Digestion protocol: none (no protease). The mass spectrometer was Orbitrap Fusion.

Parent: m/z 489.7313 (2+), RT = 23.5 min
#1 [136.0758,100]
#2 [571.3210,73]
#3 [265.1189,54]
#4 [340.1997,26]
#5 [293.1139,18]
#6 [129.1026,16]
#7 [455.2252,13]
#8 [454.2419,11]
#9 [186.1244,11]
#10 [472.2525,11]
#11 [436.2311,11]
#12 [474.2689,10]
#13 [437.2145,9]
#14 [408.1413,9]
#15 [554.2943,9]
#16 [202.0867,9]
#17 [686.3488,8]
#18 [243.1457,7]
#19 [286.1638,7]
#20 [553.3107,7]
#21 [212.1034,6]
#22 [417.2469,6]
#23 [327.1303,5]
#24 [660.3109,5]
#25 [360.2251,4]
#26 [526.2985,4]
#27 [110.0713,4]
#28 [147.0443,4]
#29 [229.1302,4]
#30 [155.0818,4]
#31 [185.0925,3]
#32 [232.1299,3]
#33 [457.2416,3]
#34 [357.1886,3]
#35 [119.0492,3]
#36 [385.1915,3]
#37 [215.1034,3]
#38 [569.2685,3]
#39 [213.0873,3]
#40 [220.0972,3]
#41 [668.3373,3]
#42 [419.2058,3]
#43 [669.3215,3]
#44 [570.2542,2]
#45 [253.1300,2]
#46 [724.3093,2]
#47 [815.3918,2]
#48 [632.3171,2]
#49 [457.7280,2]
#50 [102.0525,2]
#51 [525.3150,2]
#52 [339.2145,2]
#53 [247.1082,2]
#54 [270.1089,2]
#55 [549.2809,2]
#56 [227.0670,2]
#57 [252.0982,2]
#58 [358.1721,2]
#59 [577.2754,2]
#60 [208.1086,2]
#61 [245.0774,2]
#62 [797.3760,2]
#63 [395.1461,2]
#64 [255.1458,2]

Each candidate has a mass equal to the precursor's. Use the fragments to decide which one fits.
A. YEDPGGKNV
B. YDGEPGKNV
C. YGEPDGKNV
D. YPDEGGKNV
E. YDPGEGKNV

(A)
The counts of b and y ions that match are 10 for A, 4 for B, 4 for C, 5 for D and 4 for E.

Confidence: confident
Peaks accounted for:
- 232.1299: y_2
- 360.2251: y_3
- 417.2469: y_4
- 474.2689: y_5
- 571.3210: y_6
- 286.1638: y_6 2+
- 686.3488: y_7
- 815.3918: y_8
- 293.1139: b_2
- 408.1413: b_3
- 215.1034: y_2-NH3
- 457.2416: y_5-NH3
- 554.2943: y_6-NH3
- 668.3373: y_7-H2O
- 669.3215: y_7-NH3
- 797.3760: y_8-H2O
- 265.1189: a_2
- 155.0818: int(PG)
- 185.0925: int(DP-CO)
- 186.1244: int(GK)
- 212.1034: int(PGG)
- 213.0873: int(DP)
- 227.0670: int(ED-H2O)
- 243.1457: int(KN)
- 245.0774: int(ED)
- 270.1089: int(DPG)
- 327.1303: int(DPGG)
- 340.1997: int(PGGK)
- 357.1886: int(GGKN)
- 454.2419: int(PGGKN)
- 136.0758: Imm-Y